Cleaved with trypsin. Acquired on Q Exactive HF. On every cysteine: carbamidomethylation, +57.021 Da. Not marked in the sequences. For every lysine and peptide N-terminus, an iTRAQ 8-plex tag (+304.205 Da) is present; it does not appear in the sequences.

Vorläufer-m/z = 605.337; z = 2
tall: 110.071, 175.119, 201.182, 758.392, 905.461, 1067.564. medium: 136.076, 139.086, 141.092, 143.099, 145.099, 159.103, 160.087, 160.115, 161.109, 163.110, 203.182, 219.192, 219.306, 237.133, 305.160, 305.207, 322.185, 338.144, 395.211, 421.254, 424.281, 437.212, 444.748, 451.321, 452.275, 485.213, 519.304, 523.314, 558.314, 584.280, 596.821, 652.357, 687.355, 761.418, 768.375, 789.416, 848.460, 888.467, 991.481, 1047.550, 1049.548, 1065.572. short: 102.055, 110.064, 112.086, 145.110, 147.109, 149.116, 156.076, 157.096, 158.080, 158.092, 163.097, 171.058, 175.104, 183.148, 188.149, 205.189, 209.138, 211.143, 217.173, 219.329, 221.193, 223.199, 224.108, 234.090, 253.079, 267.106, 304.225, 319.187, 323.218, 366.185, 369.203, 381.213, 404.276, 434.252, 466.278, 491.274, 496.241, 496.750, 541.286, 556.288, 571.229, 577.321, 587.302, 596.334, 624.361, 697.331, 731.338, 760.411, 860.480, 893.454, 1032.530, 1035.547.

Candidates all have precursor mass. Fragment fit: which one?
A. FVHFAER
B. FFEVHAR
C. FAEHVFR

Choice C (FAEHVFR). How many b and y ions does each candidate match? 4 for A, 4 for B and 13 for C.

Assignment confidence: 0.98
Fragment annotation: 175.119: y1, 322.185: y2, 421.254: y3, 558.314: y4, 687.355: y5, 758.392: y6, 452.275: b1, 523.314: b2, 652.357: b3, 789.416: b4, 395.211: b4++, 444.748: b5++, 1035.547: b6, 158.092: y1-NH3, 305.160: y2-NH3, 541.286: y4-NH3, 424.281: a1, 624.361: a3, 761.418: a4, 596.334: precursor-H2O++, 596.821: precursor-NH3++, 338.144: int AEH, 437.212: int AEHV, 102.055: E immonium, 110.071: H immonium, 112.086: R-NH3 immonium